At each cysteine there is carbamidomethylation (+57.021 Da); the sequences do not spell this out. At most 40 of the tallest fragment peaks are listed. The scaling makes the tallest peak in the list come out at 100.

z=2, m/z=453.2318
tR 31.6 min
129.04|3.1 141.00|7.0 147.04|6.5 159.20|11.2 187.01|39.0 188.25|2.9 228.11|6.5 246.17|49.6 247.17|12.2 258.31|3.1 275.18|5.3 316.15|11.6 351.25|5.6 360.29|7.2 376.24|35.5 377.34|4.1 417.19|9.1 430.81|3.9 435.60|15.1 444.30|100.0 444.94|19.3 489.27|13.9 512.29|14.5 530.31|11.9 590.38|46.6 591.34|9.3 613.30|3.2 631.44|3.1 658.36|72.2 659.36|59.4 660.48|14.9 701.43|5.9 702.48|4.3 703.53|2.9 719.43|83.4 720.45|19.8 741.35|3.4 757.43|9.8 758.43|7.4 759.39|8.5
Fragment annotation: 129.04 -> y1-H2O | 147.04 -> y1 | 159.20 -> a2 | 187.01 -> b2 | 258.31 -> y2-NH3 | 275.18 -> y2 | 316.15 -> b3 | 351.25 -> y6-H2O(2+) | 360.29 -> y6(2+) | 376.24 -> y3 | 377.34 -> y3 isotope | 417.19 -> b4 | 444.30 -> parent-H2O(2+) | 489.27 -> y4 | 512.29 -> b5-H2O | 530.31 -> b5 | 590.38 -> y5 | 591.34 -> y5 isotope | 613.30 -> b6-H2O | 631.44 -> b6 | 701.43 -> y6-H2O | 719.43 -> y6 | 720.45 -> y6 isotope | 741.35 -> b7-H2O | 759.39 -> b7
Sequence: GEETLTQK 0.99
Explained intensity: 62%; Bonds covered: 6 of 7; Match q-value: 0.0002; Taxon: Myxococcus xanthus

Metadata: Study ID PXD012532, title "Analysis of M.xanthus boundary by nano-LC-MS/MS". The specimen is from Myxococcus xanthus DK 1622. Recorded for this sample: strain: DK1622; material: colony cells from interaction zone; medium: CTT agar (1.5%); pairing: wild type with wild type (non-boundary); genotype: wild type. Digestion of the proteins employed trypsin. How were the spectra acquired? On LTQ Orbitrap Velos, using CID. Fragments were measured at unit resolution, so match them within 0.5 m/z.